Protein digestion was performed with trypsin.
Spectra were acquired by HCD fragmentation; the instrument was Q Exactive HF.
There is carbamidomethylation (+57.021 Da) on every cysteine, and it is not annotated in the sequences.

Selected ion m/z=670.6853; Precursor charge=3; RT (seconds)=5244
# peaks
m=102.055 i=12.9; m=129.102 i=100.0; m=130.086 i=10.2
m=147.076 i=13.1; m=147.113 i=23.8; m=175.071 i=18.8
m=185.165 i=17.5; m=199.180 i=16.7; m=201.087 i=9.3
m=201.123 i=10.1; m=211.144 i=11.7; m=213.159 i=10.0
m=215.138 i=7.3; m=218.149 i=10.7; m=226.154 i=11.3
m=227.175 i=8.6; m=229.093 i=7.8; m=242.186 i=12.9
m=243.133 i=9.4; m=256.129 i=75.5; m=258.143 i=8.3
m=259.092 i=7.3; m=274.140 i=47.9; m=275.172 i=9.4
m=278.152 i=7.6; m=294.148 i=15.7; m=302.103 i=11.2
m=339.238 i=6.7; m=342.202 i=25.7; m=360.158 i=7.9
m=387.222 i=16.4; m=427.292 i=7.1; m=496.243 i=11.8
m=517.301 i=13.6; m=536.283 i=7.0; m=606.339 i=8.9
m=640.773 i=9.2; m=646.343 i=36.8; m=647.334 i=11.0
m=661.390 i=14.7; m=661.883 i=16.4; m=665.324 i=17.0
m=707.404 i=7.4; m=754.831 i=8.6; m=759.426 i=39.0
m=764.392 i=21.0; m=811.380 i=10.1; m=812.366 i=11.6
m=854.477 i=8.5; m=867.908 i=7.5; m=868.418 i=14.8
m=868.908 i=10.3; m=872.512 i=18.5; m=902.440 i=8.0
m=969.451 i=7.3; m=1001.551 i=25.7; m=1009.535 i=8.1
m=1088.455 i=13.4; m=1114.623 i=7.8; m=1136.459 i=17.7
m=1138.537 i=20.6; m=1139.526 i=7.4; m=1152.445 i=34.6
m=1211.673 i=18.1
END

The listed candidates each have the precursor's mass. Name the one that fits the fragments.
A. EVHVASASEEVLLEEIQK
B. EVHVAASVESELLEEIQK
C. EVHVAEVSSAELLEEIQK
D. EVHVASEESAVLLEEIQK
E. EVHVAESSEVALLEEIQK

C fits best.

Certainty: almost certain
Fragment ions:
* 102.055 = a1
* 129.102 = y1-H2O
* 130.086 = y1-NH3
* 147.113 = y1
* 201.123 = a2
* 256.129 = int VSS-H2O
* 258.143 = y2-NH3
* 274.140 = int VSS
* 275.172 = y2
* 496.243 = b10-H2O++
* 517.301 = y4
* 536.283 = b5
* 646.343 = y5
* 665.324 = b6
* 759.426 = y6
* 764.392 = b7
* 872.512 = y7
* 1001.551 = y8
* 1138.537 = b11